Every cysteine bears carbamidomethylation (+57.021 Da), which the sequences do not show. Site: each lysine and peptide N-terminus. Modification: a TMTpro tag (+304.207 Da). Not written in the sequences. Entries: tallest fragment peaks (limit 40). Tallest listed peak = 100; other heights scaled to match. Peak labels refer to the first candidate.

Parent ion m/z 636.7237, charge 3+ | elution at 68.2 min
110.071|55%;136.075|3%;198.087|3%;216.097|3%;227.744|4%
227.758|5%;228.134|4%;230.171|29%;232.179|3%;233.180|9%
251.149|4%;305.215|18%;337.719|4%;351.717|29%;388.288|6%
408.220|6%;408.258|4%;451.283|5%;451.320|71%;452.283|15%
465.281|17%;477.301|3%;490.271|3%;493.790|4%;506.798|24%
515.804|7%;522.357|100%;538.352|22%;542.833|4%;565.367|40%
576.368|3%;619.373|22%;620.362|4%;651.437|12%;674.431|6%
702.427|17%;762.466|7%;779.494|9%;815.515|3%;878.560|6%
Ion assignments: y1 451.320; y2 538.352; y3 651.437; y4 779.494; y5 878.560; b1 452.283; b2 565.367; b3 702.427; b3++ 351.717; b4 815.515; b4++ 408.258; b5++ 465.281; b6++ 515.804; y4-NH3 762.466; b6-H2O++ 506.798; b8-H2O++ 620.362; a3 674.431; internal NT-H2O 198.087; internal NT 216.097; internal LN 228.134; internal LH 251.149; imm H 110.071; intact tag 305.215
Proposed peptides:
  FLHLNTVQLSK (confidence 99%)
PTMs: only the fixed ones; Cleavages seen: 10 of 10; Taxon: Homo sapiens; Residues the ladder does not order: none

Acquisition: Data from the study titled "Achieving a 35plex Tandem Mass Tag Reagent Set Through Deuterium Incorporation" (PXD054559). Origin (species): Homo sapiens. Sample details: material: cells. The digesting enzyme was trypsin. Fragmentation mode: HCD.